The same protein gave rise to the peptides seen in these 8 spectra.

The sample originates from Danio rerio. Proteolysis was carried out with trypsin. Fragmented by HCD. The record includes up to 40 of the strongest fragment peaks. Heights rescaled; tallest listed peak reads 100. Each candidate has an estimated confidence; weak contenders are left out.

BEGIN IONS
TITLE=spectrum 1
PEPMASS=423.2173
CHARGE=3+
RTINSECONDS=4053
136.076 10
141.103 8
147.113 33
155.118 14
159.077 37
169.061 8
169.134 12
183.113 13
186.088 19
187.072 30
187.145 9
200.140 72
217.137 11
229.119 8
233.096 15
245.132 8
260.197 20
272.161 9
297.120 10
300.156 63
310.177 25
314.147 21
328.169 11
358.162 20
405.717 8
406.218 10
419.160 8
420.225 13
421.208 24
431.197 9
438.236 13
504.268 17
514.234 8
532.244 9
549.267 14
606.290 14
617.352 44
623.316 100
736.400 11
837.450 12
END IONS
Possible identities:
1. DAIMTIGQQYK | confident, 99%
Matched peaks: y1 at 147.11; y2 at 310.18; y3 at 438.24; y5 at 623.32; y6 at 736.40; y7 at 837.45; b2 at 187.07; b3 at 300.16; b4 at 431.20; b5 at 532.24; y3-H2O at 420.23; y3-NH3 at 421.21; y4-NH3 at 549.27; y5-NH3 at 606.29; b2-H2O at 169.06; b5-H2O at 514.23; a2 at 159.08; a3 at 272.16; GQ internal at 186.09; IM-CO internal at 217.14; MT internal at 233.10; IM internal at 245.13; GQQ internal at 314.15; Y immonium at 136.08

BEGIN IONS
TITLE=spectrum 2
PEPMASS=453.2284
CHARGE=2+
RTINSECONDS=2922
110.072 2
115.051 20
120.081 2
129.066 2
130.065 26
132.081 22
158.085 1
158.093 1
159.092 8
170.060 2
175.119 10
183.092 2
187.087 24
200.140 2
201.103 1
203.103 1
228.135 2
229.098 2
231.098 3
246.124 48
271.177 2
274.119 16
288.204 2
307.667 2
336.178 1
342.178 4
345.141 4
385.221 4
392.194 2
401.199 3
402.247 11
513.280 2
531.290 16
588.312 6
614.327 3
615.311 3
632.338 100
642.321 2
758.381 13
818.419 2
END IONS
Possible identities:
1. SWTENLR | confident, 99%
Matched peaks: y1 at 175.12; y2 at 288.20; y3 at 402.25; y4 at 531.29; y5 at 632.34; y6 at 818.42; b2 at 274.12; y1-NH3 at 158.09; y2-NH3 at 271.18; y3-NH3 at 385.22; y4-H2O at 513.28; y5-H2O at 614.33; y5-NH3 at 615.31; y5-H2O^2 at 307.67; y6-NH3^2 at 401.20; a2 at 246.12; NL-CO internal at 200.14; TE-CO internal at 203.10; NL internal at 228.14; TE internal at 231.10; TEN internal at 345.14; W immonium at 159.09

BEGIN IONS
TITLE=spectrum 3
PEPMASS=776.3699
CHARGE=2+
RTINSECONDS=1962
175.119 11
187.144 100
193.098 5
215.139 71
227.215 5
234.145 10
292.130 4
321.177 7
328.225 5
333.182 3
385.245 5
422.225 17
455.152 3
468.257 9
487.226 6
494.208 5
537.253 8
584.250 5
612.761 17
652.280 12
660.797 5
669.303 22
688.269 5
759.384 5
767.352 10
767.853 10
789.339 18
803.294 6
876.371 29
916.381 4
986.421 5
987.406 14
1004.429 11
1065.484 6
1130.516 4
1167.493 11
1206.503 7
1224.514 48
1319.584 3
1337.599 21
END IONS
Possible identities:
1. TLIGYQSHDDTSSK | confident, 99%
Matched peaks: y2 at 234.15; y3 at 321.18; y4 at 422.23; y5 at 537.25; y6 at 652.28; y7 at 789.34; y8 at 876.37; y9 at 1004.43; y10 at 1167.49; y10^2 at 584.25; y11 at 1224.51; y11^2 at 612.76; y12 at 1337.60; y12^2 at 669.30; b2 at 215.14; b3 at 328.23; b4 at 385.25; b10 at 1130.52; y9-H2O at 986.42; y9-NH3 at 987.41; y9-NH3^2 at 494.21; y11-H2O at 1206.50; y12-H2O at 1319.58; a2 at 187.14; parent-NH3^2 at 767.85; YQ internal at 292.13; SHDD internal at 455.15

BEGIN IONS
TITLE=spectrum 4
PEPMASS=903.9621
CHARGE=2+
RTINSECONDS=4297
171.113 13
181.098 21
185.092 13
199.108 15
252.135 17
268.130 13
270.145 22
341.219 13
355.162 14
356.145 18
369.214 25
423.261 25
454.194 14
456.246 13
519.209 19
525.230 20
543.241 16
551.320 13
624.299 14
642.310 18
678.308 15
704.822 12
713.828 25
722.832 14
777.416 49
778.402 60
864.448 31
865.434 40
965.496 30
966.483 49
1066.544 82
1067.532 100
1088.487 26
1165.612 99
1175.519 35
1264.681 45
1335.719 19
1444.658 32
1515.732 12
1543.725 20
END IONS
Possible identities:
1. ADSPTAVVTTSPEQYIK | confident, 99%
Matched peaks: y3 at 423.26; y4 at 551.32; y6 at 777.42; y7 at 864.45; y8 at 965.50; y9 at 1066.54; y10 at 1165.61; y11 at 1264.68; y12 at 1335.72; b6 at 543.24; b7 at 642.31; b5-H2O at 454.19; b6-H2O at 525.23; b7-H2O at 624.30; AV internal at 171.11; PT-H2O internal at 181.10; SP internal at 185.09; PT internal at 199.11; PTA-H2O internal at 252.14; PTA internal at 270.15; PEQ internal at 355.16; PTAV internal at 369.21

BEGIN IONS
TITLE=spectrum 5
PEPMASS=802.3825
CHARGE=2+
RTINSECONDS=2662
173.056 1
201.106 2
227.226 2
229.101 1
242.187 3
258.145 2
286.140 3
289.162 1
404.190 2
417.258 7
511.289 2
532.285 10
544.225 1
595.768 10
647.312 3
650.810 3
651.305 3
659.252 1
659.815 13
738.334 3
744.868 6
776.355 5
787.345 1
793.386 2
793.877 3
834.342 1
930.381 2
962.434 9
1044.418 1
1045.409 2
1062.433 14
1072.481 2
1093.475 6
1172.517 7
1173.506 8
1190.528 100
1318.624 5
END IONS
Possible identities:
1. DGIKPMWEDDRNK | confident, 99%
Matched peaks: y3 at 417.26; y4 at 532.29; y5 at 647.31; y6 at 776.36; y7 at 962.43; y8 at 1093.48; y9 at 1190.53; y9^2 at 595.77; y10 at 1318.62; y10^2 at 659.82; y12^2 at 744.87; b2 at 173.06; b3 at 286.14; b5 at 511.29; b9 at 1072.48; y9-H2O at 1172.52; y9-NH3 at 1173.51; y10-H2O^2 at 650.81; y10-NH3^2 at 651.31; a3 at 258.15; PM-CO internal at 201.11; PM internal at 229.10; IK internal at 242.19; PMWE internal at 544.23; PMWED internal at 659.25

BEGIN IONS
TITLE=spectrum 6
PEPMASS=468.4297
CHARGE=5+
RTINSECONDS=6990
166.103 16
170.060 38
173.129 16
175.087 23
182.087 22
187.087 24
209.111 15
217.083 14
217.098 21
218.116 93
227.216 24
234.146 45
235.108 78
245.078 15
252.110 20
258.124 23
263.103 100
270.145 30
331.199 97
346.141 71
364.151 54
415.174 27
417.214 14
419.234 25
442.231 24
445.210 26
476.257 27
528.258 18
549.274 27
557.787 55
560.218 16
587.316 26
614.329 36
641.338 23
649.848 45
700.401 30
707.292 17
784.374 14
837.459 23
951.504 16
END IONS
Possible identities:
1. FDTVEDFWALYNHIQQPSK | confident, 99%
Matched peaks: y2 at 234.15; y3 at 331.20; y3^2 at 166.10; y5 at 587.32; y6 at 700.40; y7 at 837.46; y7^2 at 419.23; y8 at 951.50; y8^2 at 476.26; y9^2 at 557.79; y10^2 at 614.33; y11^2 at 649.85; b2 at 263.10; b3 at 364.15; b6 at 707.29; y4-NH3 at 442.23; y9-NH3^2 at 549.27; y11-NH3^2 at 641.34; b3-H2O at 346.14; b4-H2O at 445.21; a2 at 235.11; DT internal at 217.08; ED internal at 245.08; NH internal at 252.11; WA internal at 258.12; YNH internal at 415.17; LYNH internal at 528.26

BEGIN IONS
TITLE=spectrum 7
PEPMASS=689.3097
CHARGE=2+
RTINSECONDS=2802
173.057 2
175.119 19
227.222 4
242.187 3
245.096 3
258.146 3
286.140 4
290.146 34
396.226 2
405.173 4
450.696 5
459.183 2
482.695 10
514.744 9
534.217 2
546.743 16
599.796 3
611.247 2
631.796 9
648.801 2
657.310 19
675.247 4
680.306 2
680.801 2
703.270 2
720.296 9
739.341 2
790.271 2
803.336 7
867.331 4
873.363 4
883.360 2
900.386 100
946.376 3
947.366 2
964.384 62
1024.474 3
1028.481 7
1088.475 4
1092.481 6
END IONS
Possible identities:
1. DGIKPM[Oxidation]WEDDR | confident, 99%
Matched peaks: y1 at 175.12; y2 at 290.15; y3 at 405.17; y4 at 534.22; y5 at 720.30; y6 at 867.33; y7 at 964.38; y7^2 at 482.70; y8 at 1092.48; y8^2 at 546.74; y10^2 at 631.80; b2 at 173.06; b3 at 286.14; b9 at 1088.48; y5-NH3 at 703.27; y6-CH4SO at 803.34; y7-CH4SO at 900.39; y7-H2O at 946.38; y7-NH3 at 947.37; y7-CH4SO^2 at 450.70; y8-CH4SO at 1028.48; y8-CH4SO^2 at 514.74; y10-CH4SO^2 at 599.80; b4-H2O at 396.23; b9-CH4SO at 1024.47; a3 at 258.15; parent-CH4SO^2 at 657.31; parent-H2O^2 at 680.31; parent-NH3^2 at 680.80; IK internal at 242.19; PM[Oxidation] internal at 245.10; PM[Oxidation]WED internal at 675.25; PM[Oxidation]WEDD internal at 790.27

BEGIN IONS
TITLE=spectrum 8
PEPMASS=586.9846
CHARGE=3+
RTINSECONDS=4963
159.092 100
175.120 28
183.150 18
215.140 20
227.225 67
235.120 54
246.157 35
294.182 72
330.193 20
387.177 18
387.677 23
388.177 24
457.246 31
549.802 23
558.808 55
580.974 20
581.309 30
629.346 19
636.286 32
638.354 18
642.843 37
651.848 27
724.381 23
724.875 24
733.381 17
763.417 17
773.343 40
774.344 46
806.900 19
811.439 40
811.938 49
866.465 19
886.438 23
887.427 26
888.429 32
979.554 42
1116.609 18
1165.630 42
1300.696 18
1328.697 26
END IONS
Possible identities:
1. HPLQNRWALWYFK | fairly confident, 90%
Matched peaks: y2 at 294.18; y3 at 457.25; y12^2 at 811.44; b2 at 235.12; b9 at 1116.61; b9^2 at 558.81; b10^2 at 651.85; b11^2 at 733.38; b3-H2O at 330.19; b9-H2O^2 at 549.80; b10-H2O^2 at 642.84; b11-H2O^2 at 724.38; parent-H2O^3 at 580.97; parent-NH3^3 at 581.31; W immonium at 159.09; y12^2+i at 811.94

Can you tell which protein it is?
Eukaryotic translation initiation factor 4E family member 1c isoform X1 (eif4e1c, A0AC58H109).

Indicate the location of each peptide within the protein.
ADSPTAVVTTSPEQYIK (33-49), HPLQNRWALWYFK (50-62), SWTENLR (68-74), FDTVEDFWALYNHIQQPSK (79-97), DGIKPMWEDDR (109-119), DGIKPMWEDDRNK (109-121), DAIMTIGQQYK (221-231), TLIGYQSHDDTSSK (240-253).

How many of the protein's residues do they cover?
They cover 94 of 264 residues (36%).